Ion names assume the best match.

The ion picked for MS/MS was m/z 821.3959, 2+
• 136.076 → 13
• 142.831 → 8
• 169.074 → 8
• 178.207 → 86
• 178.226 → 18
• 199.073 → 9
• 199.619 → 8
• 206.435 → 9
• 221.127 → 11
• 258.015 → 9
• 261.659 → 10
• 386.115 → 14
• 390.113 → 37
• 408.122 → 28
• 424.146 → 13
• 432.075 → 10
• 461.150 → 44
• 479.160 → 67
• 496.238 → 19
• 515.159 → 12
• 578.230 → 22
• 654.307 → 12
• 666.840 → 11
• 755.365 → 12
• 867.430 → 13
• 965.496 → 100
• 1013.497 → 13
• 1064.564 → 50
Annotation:
ion	m/z
y6+	654.31
y7+ +T	755.37
y9+ +PL	965.50
y10+ +V	1064.56
b3+ +C[+39.9949]YT	408.12
b4+ +A	479.16
b5+ +V	578.23
b3-H2O+	390.11
b4-H2O+	461.15
Y immonium	136.08
Plausible peptides:
- C[+39.9949]YTAVVPLTYGGETK, probability 0.40

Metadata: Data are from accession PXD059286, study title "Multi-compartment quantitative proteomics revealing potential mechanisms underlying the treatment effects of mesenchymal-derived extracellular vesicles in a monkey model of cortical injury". Material from Macaca mulatta was analysed. Experimental condition: material: depleted plasma; health: cortical injury of primary motor cortex; time: 14 days after injury (before second infusion). The peptides come from proteins digested with trypsin. Measured on Orbitrap Fusion Lumos (HCD).